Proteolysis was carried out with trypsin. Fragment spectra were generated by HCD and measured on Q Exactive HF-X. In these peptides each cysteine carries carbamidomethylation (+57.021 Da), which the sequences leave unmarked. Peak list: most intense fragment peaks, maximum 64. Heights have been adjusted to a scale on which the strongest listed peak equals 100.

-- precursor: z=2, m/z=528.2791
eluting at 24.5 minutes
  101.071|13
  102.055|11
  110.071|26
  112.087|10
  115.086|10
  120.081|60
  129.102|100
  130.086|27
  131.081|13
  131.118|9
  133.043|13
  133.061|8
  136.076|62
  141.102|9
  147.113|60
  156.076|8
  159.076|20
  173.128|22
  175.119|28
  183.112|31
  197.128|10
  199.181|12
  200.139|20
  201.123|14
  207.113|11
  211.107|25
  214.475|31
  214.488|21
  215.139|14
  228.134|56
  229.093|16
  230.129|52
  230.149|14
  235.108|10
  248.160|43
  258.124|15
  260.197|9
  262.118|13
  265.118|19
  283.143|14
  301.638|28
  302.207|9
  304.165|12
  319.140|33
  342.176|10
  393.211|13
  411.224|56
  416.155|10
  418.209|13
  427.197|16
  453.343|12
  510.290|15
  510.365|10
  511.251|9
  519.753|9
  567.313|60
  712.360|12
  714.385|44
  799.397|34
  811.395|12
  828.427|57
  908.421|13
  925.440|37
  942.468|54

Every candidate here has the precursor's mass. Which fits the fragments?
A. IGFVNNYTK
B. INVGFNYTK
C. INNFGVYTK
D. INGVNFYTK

C, which is INNFGVYTK. Number of matched b and y ions: 4 for A, 6 for B, 10 for C and 6 for D.

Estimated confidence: firm
Labelled peaks:
- 129.102: y1-H2O
- 136.076: Y immonium
- 120.081: F immonium
- 567.313: y5
- 147.113: y1
- 828.427: y7
- 411.224: y3
- 228.134: b2
- 942.468: y8
- 714.385: y6
- 248.160: y2
- 925.440: y8-NH3
- 319.140: int(NFG)
- 130.086: y1-NH3
- 211.107: b2-NH3
- 200.139: a2
- 265.118: int(YT)
- 229.093: int(NN)
- 510.290: y4
- 230.149: y2-H2O
- 262.118: int(NF)
- 418.209: int(NFGV)
- 393.211: y3-H2O
- 811.395: y7-NH3
- 304.165: int(FGV)
- 342.176: b3